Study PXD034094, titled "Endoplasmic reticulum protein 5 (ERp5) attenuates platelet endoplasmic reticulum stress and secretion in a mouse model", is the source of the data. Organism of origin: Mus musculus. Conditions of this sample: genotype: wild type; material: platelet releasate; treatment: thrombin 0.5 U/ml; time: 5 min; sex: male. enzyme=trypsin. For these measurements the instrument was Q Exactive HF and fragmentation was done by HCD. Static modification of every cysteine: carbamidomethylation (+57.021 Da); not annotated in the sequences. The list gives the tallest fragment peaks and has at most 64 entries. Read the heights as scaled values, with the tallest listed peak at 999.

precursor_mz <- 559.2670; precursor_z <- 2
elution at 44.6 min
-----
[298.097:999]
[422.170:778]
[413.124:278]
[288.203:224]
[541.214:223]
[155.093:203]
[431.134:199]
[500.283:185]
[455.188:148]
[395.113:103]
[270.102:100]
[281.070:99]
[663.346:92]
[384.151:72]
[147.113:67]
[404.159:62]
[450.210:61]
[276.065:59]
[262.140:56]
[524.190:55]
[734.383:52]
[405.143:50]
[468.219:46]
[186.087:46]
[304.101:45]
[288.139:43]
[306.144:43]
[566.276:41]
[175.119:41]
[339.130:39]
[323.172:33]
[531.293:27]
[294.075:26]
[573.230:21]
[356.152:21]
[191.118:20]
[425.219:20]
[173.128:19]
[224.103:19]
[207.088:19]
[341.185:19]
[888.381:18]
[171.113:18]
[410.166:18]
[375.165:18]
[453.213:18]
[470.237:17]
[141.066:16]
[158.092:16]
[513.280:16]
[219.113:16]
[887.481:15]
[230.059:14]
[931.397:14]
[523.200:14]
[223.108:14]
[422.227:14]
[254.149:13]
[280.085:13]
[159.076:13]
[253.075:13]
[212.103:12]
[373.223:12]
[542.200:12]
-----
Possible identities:
1. [Gln->pyro-Glu]-QSANAYPDLR 99%
PTMs: cyclisation to pyroglutamate on the N-terminus
Elemental formula: C48H72N14O17
Calculated monoisotopic mass: 1116.5200 Da
Matched intensity: 17%
Backbone bonds with an ion: 5 of 9
From protein: Vitamin K-dependent protein S (Pros1, Q08761)
Fragment matches: 158.092: y1-NH3; 175.119: y1; 288.203: y2; 323.172: y5-H2O++; 384.151: b4; 455.188: b5; 500.283: y4; 663.346: y5; 734.383: y6